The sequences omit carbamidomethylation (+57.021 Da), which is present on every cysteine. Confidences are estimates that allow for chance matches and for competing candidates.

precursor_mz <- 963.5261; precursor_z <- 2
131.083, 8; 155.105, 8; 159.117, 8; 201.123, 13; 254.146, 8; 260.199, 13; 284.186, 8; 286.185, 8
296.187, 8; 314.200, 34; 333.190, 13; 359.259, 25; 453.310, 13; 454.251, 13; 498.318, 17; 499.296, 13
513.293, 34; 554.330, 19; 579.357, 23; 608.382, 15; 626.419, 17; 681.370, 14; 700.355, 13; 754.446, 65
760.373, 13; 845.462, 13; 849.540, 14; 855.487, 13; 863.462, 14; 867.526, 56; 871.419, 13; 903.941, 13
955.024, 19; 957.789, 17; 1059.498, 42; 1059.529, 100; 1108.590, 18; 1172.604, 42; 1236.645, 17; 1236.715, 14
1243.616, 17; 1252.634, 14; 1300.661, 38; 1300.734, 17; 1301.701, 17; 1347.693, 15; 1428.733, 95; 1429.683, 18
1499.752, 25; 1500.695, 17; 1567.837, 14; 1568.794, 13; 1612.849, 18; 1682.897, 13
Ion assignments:
| m/z | ion |
|---|---|
| 260.199 | y2 +LK |
| 359.259 | y3 +V |
| 579.357 | y5 +GY |
| 1059.529 | y9 |
| 1172.604 | y10 +I |
| 1243.616 | y11 +A |
| 1300.661 | y12 +G |
| 1428.733 | y14 +GA |
| 1499.752 | y15 +A |
| 1612.849 | y16 +I |
| 863.462 | y17++ +I |
| 201.123 | b2 +SI |
| 754.446 | b9 |
| 867.526 | b10 +I |
| 1347.693 | b14 |
| 608.382 | b7-H2O |
| 955.024 | precursor-NH3++ |
Peptide matches:
  SIIIAGAGAIGM(ox)EFGYVLK - 99%
Chemical formula: C89H144N20O25S | Monoisotopic mass: 1925.0332 Da | Error: +2.3 ppm | Bond coverage: 11 of 18 | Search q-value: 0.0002 | Observed mass: 1925.038 Da | Stretches of unproven order: S1-I2, G6-A7, G11-F14, G15-Y16, L18-K19

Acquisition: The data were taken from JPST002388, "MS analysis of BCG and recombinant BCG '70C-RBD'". The sample: organism: Mycobacterium bovis BCG; medium: Sauton medium; extract: SDS-PAGE gel band, in-gel trypsin digest. The peptides result from digestion with trypsin. The mass spectrometer used for acquisition was TripleTOF 5600.